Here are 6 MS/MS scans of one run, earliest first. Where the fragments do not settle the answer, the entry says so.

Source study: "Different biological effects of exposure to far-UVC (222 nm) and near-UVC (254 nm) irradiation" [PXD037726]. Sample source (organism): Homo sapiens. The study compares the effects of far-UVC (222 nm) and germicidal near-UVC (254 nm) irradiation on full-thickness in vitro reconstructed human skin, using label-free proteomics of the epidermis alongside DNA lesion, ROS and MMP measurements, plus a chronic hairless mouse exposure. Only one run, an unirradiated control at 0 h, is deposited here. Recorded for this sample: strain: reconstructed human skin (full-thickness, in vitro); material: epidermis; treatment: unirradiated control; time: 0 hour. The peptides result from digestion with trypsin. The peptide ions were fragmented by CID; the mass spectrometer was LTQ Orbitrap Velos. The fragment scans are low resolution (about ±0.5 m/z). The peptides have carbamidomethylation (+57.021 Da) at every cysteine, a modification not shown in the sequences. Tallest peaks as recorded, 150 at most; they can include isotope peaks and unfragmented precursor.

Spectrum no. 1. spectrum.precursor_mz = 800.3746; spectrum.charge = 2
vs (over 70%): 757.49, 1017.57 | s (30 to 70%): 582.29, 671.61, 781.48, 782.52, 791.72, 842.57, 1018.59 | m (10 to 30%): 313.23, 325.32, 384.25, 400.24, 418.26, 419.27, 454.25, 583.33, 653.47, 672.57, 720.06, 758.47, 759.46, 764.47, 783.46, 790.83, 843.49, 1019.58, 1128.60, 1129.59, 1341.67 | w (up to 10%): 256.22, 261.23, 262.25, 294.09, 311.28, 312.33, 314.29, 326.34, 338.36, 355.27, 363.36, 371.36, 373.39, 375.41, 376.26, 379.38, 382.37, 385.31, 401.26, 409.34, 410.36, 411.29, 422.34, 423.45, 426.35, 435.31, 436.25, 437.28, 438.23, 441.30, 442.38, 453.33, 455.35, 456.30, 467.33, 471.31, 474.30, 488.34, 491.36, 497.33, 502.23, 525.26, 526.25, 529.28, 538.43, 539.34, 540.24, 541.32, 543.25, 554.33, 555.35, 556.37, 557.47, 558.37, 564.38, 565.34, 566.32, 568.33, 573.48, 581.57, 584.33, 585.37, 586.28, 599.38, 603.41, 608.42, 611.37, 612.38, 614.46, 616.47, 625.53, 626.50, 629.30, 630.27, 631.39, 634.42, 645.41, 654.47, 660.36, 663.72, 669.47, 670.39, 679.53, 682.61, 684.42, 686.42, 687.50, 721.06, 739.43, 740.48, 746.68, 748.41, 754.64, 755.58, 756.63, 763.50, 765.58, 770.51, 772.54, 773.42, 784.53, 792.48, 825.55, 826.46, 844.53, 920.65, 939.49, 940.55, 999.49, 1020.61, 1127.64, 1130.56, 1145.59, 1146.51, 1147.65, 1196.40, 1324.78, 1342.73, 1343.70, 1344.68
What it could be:
  CPPVQPYPPCQQK as its M+1 isotope, high
Share of listed intensity explained: 43% | Precursor neutral mass: 1598.735 Da (M+1 peak)
Annotation:
b3 355.27
b4-18 436.25
b4 454.25
b4 isotope 455.35
a5 554.33
b5-18 564.38
b5-17 565.34
b5-17 isotope 566.32
b5 582.29
b5 isotope 583.33
y5 660.36
y11^2+ 671.61
b6 679.53
y12^2+ 720.06
y6 757.49
y6 isotope 758.47
parent-18^2+ 790.83
b7 842.57
b7 isotope 843.49
b8 939.49
y8 1017.57
y8 isotope 1018.59
y9-17 1128.60
y9-17 isotope 1129.59
y9 1145.59
y9 isotope 1146.51
y11 1341.67
y11 isotope 1342.73

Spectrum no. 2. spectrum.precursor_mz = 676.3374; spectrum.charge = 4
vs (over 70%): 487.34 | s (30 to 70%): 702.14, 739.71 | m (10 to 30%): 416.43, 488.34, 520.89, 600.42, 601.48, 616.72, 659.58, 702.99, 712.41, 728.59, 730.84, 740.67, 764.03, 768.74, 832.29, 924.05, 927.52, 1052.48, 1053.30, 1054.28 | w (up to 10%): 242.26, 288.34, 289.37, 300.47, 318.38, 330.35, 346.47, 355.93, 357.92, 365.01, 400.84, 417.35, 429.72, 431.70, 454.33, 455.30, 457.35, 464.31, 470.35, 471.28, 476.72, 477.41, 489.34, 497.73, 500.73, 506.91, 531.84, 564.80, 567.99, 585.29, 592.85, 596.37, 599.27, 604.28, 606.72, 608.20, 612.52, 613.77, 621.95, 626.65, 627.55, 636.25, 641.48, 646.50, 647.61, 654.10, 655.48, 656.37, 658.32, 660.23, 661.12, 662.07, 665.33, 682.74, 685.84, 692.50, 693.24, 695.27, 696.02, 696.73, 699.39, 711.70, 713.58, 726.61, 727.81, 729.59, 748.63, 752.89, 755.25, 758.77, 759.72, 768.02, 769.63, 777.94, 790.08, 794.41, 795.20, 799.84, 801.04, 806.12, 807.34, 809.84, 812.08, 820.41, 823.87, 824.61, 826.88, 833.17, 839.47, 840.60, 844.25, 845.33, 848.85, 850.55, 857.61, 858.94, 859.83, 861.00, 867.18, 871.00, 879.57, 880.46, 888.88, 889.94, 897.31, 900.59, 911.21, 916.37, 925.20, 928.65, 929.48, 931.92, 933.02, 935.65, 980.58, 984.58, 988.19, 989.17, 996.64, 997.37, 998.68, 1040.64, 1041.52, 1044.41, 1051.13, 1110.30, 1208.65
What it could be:
  YCM[Oxidation]QLSQIQGLIGSVEEQLAQLR plus a sodium ion in place of a proton (+21.982 Da), site not determined, high
Precursor neutral mass: 2701.320 Da
Annotation:
y2 288.34
y3 416.43
y3 isotope 417.35
y4 487.34
y4 isotope 488.34
b8^2+ 520.89
b4 599.27
y5 600.42
y5 isotope 601.48
b5 712.41
b5 isotope 713.58
y6 728.59
y13^2+ 739.71
y14^2+ 768.02
y15^2+ 832.29
y7 879.57
y16^2+ 888.88
b7 927.52
b7 isotope 928.65
b8 1040.64

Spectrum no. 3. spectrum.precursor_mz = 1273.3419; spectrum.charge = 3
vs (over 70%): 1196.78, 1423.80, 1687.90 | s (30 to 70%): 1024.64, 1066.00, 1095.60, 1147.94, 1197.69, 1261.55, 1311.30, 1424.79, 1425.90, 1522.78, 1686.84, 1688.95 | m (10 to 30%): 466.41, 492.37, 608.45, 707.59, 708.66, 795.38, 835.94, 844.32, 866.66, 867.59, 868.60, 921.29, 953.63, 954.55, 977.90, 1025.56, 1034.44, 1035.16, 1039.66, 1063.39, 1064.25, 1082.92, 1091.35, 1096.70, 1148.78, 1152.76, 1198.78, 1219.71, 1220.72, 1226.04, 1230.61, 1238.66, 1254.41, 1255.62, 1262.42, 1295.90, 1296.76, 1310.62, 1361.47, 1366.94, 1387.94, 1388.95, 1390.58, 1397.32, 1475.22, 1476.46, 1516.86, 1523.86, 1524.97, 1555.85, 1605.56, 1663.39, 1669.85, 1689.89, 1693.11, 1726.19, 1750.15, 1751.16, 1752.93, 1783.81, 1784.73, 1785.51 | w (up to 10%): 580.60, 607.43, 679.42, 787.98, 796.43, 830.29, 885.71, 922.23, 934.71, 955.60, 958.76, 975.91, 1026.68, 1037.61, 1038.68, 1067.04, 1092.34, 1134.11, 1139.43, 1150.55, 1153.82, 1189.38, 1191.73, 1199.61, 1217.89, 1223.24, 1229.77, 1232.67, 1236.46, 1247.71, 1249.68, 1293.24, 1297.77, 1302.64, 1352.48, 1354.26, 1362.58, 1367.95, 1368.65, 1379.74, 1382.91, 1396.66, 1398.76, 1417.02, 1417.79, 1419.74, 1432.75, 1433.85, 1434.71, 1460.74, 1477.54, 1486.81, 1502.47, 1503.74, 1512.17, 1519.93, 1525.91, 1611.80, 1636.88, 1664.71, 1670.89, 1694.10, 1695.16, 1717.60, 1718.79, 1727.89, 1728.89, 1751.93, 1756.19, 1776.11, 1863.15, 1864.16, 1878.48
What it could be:
  LHIQDTCGINN[Deamidated]LHGIPGIIGGIVGAVTAASASLEVYGK as its M+1 isotope, moderate
  LHIQDTCGIN[Deamidated]NLHGIPGIIGGIVGAVTAASASLEVYGK as its M+1 isotope, very low
Precursor neutral mass: 3817.004 Da (M+1 peak)
Annotation, assuming the first:
y4 466.41
b4 492.37
b5 607.43
b14^2+ 787.98
y7 795.38
y7 isotope 796.43
y8 or y19-18^2+ 866.66
y9 953.63
y10 1024.64
y10 isotope 1025.56
y32^3+ or b32^3+ 1037.61
b20^2+ 1063.39
y23^2+ 1066.00
y11 1095.60
y11 isotope 1096.70
b22^2+ 1147.94
b10 1152.76
b10 isotope 1153.82
y12 1196.78
b11-18 1249.68
b25^2+ 1261.55
y13 1295.90
y13 isotope 1296.76
b26^2+ 1311.30
y14 1366.94
y14 isotope 1367.95
y29^2+ 1390.58
b28^2+ 1397.32
y15 1423.80
y15 isotope 1424.79
b29^2+ 1432.75
b30^2+ 1476.46
b31^2+ 1512.17
y16 1522.78
y16 isotope 1523.86
y34^2+ 1663.39
b15-18 1669.85
b15 1687.90
b15 isotope 1688.95
y18 1693.11
y18 isotope 1694.10
b35^2+ 1726.19
y19 1750.15
y19 isotope 1751.16
y20 1863.15

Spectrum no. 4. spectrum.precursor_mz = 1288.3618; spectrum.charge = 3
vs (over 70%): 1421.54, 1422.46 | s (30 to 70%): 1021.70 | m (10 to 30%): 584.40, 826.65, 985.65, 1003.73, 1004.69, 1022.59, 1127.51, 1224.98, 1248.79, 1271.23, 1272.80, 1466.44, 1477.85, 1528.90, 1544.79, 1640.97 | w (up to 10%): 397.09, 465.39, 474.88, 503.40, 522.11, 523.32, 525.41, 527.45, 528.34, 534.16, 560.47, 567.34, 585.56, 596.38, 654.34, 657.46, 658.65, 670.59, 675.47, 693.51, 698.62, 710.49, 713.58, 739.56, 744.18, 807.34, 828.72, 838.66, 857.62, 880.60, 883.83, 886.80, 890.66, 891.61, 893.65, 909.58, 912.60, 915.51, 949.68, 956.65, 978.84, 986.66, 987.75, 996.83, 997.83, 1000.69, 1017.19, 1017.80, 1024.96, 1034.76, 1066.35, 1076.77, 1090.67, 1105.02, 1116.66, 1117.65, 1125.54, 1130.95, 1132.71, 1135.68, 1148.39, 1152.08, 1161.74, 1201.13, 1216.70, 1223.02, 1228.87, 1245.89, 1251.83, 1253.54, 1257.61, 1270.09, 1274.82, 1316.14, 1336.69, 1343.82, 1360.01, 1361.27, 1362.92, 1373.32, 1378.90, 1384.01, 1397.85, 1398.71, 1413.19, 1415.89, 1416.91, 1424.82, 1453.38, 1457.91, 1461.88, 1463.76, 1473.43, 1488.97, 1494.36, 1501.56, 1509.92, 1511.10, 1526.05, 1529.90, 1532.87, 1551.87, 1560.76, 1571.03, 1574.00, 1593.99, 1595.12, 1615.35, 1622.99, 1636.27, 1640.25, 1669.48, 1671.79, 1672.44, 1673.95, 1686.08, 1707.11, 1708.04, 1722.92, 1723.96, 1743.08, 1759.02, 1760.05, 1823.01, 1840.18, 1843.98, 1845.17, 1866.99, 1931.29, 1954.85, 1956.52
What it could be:
  YLSLQTTTLPPAQPAFNLQALGTYFEGLLEGPALAR as its M+1 isotope, low
  YLSLQTTTLPPAQPAFNLQ[Deamidated]ALGTYFEGLLEGPALAR, very low
  YLSLQTTTLPPAQ[Deamidated]PAFNLQALGTYFEGLLEGPALAR, very low
  YLSLQ[Deamidated]TTTLPPAQPAFNLQALGTYFEGLLEGPALAR, very low
Precursor neutral mass: 3862.064 Da (M+1 peak)
Annotation, assuming the first:
y5 527.45
y6 584.40
y6 isotope 585.56
y7 713.58
y8 826.65
b8-17 891.61
y10 996.83
y10 isotope 997.83
b9-18 1003.73
b9-17 1004.69
b9 1021.70
b9 isotope 1022.59
y23^2+ 1224.98
y12 1272.80
b13-17 1397.85
b13-17 isotope 1398.71
y27^2+ 1421.54
b27-18^2+ 1453.38
y28^2+ 1477.85
y15 1593.99
y15 isotope 1595.12
y16 1707.11

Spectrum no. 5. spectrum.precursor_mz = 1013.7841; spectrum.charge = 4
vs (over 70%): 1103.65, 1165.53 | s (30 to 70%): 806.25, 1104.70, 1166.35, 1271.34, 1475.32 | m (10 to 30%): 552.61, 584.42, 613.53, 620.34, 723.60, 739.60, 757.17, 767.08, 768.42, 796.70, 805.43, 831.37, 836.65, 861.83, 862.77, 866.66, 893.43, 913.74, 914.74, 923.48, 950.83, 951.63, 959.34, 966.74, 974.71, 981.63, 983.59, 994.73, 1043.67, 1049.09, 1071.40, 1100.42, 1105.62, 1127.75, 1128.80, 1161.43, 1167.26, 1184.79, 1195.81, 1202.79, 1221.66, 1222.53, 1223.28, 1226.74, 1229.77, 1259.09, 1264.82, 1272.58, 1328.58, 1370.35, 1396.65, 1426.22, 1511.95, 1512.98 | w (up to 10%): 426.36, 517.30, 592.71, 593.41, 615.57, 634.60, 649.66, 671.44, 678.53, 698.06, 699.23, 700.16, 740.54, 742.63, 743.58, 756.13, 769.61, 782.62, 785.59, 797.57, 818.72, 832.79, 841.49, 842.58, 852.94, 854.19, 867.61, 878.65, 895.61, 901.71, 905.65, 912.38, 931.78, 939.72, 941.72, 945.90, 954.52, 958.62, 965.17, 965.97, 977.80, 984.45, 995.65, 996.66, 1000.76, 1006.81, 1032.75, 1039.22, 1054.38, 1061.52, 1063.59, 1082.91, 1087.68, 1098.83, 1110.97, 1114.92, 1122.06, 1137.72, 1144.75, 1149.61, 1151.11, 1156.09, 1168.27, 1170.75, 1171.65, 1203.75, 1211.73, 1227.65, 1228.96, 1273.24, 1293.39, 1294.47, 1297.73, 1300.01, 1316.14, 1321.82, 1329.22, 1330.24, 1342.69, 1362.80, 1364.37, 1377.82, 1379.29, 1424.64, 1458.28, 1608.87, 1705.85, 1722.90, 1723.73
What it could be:
  QCCFNMLTELVNVLPGALTQ[Deamidated]HIPVLVPGIIFSLNDK, low
  Q[Deamidated]CCFNMLTELVNVLPGALTQHIPVLVPGIIFSLNDK, very low
  QCCFNMLTELVN[Deamidated]VLPGALTQHIPVLVPGIIFSLNDK, very low
Precursor neutral mass: 4051.107 Da
Annotation, assuming the first:
y7 836.65
b7 954.52
y18^2+ 996.66
y10 1103.65
y10 isotope 1104.70
y22^2+ 1165.53
y11 1202.79
y11 isotope 1203.75
y23^2+ 1222.53
b22^2+ 1271.34
y12-18 or b10 1297.73
b11 1396.65
b26^2+ 1475.32
y14 1511.95
y14 isotope 1512.98
b29^2+ 1608.87
b14-17 1705.85
b14 1722.90
b14 isotope 1723.73

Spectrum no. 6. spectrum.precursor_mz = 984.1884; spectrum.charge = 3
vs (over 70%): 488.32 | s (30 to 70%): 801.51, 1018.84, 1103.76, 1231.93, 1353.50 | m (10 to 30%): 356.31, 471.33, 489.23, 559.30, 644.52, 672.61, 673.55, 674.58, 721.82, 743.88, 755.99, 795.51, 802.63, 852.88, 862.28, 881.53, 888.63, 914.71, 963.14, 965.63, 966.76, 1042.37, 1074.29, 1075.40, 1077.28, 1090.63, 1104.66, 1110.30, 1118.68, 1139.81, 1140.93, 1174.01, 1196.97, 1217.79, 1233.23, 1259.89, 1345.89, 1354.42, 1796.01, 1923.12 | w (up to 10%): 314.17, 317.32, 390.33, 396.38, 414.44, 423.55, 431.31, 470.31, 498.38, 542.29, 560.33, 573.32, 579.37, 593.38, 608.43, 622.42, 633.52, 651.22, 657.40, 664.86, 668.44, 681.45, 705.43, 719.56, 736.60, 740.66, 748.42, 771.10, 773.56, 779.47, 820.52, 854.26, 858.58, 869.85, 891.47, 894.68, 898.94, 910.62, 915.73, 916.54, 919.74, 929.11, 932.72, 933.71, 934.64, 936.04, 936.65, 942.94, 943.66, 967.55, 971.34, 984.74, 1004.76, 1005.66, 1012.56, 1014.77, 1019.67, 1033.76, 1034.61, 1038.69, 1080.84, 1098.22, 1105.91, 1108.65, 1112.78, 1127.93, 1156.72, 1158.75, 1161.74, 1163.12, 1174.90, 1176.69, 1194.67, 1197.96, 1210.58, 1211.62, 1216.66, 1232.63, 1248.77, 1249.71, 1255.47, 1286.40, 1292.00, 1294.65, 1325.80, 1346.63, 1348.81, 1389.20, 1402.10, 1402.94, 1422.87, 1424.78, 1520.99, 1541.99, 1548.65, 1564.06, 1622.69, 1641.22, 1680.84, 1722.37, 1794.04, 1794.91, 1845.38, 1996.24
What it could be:
  VGAGAPVYM[Oxidation]AAVLEYLTAEILELAGNAAR as its M+1 isotope, high
Share of listed intensity explained: 40% | Precursor neutral mass: 2949.543 Da (M+1 peak)
Annotation:
y3 317.32
b5 356.31
y4 431.31
y5-18 470.31
y5-17 471.33
y5 488.32
y5 isotope 489.23
y6-17 542.29
y6 559.30
y6 isotope 560.33
y7 672.61
y14^2+ 721.82
y8 801.51
y8 isotope 802.63
y16-18^2+ 858.58
b17^2+ or b9 862.28
b18-18^2+ 888.63
y9 914.71
y9 isotope 915.73
b10 933.71
b11 1004.76
b20^2+ 1018.84
b21^2+ 1075.40
b12 1103.76
b12 isotope 1104.66
b22^2+ 1139.81
y11 1156.72
b13 1216.66
b24^2+ 1231.93
b14 1345.89
b18 1794.04
b18 isotope 1794.91
b19 1923.12